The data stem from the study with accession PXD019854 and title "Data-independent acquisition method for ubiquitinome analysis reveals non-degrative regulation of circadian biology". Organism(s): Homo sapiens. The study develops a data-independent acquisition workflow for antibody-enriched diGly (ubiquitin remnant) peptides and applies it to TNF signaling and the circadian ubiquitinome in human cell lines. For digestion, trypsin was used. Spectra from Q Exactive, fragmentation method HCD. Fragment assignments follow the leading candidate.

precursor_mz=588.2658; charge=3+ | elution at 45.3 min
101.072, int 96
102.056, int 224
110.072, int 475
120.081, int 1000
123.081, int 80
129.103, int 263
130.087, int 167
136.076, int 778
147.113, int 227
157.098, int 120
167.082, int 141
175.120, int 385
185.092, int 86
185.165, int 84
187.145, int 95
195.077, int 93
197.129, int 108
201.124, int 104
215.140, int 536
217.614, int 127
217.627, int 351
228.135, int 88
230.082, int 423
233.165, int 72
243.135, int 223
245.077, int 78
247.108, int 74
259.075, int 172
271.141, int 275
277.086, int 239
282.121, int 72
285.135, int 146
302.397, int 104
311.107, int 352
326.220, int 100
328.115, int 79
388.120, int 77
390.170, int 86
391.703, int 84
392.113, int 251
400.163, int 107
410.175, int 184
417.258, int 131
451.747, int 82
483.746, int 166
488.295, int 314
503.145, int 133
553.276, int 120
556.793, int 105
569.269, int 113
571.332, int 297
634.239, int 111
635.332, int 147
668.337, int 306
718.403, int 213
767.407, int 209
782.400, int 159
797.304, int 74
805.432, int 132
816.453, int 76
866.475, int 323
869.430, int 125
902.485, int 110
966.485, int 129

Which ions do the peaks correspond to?
| m/z | ion |
|---|---|
| 102.056 | immonium E |
| 120.081 | immonium F |
| 136.076 | immonium Y |
| 175.120 | y1 |
| 215.140 | a2 |
| 243.135 | b2 |
| 390.170 | b3 |
| 391.703 | y5++ |
| 392.113 | internal M(ox)ED |
| 417.258 | y2 |
| 451.747 | y7-CH4SO++ |
| 483.746 | y7++ |
| 488.295 | y3 |
| 571.332 | y4-CH4SO |
| 634.239 | b5 |
| 635.332 | y4 |
| 718.403 | y5-CH4SO |
| 782.400 | y5 |
| 797.304 | b6 |
| 805.432 | y6-CH4SO |
| 869.430 | y6 |
| 902.485 | y7-CH4SO |
| 966.485 | y7 |

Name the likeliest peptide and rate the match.
LEM(ox)EDYPSFM(ox)AK(gg)R
Conf.: confident
Likely interfering peptide: YM(ox)VVVYSSGR, 2+, precursor 588.79. Ions: b2 311.107, b3 410.175, y5 569.269, y6 668.337, y7 767.407, y8 866.475